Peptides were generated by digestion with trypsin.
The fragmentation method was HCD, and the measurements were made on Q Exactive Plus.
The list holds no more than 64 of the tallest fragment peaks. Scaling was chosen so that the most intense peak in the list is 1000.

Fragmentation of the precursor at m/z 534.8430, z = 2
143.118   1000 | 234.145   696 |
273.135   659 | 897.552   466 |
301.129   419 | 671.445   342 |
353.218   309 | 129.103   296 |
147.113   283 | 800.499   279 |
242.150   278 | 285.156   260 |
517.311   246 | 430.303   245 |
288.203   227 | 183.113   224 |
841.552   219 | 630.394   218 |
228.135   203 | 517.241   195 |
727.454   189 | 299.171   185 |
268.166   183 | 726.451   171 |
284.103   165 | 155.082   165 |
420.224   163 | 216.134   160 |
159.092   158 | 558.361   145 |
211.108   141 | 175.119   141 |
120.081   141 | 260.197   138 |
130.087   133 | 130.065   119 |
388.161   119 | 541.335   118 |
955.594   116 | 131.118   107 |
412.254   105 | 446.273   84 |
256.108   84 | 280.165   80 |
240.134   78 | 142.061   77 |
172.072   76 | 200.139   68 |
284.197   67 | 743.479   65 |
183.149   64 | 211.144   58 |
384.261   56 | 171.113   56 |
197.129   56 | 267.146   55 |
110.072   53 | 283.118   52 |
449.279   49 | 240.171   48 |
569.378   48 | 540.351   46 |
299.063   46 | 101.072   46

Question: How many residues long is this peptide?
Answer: 10 residues.

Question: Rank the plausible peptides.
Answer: LNGLLQGLLK
Estimated confidence: 0.99

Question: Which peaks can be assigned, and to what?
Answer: imm Q at 101.072 | y1-H2O at 129.103 | y1-NH3 at 130.087 | y1 at 147.113 | a2 at 200.139 | b2-NH3 at 211.108 | b2 at 228.135 | y2 at 260.197 | b3-H2O at 267.146 | int GLL at 284.197 | b3 at 285.156 | int LQG at 299.171 | int GLLQ at 412.254 | y4 at 430.303 | y5-NH3 at 541.335 | y5 at 558.361 | y6 at 671.445 | y8 at 841.552 | y9 at 955.594

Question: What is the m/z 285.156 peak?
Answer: The peak at m/z 285.156 is assigned to b3, which represents the first 3 residues (LNG), charge 1+.

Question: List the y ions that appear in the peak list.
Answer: y1, y2, y4, y5, y6, y8 and y9.